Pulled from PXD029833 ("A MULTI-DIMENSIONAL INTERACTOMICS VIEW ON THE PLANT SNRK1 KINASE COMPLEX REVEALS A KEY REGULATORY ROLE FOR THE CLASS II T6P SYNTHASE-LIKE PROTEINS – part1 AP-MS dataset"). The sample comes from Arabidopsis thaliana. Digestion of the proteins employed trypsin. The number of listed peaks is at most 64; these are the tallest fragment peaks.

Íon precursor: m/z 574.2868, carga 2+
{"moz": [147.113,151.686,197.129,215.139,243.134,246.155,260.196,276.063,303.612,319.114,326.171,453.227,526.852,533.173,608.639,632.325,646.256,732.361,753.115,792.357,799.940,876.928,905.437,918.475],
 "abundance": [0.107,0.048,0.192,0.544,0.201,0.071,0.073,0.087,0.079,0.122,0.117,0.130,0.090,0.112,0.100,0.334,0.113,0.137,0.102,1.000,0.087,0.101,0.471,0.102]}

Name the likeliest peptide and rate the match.
EILC[Carbamidomethyl]DEQLK
Estimated confidence: confident
Also possible: -

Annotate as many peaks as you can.
147.113 = y1 | 215.139 = a2 | 243.134 = b2 | 260.196 = y2 | 276.063 = internal C[Carbamidomethyl]D | 453.227 = y7 2+ | 632.325 = y5 | 792.357 = y6 | 905.437 = y7

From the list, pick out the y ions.
y1, y2, y5, y6 and y7.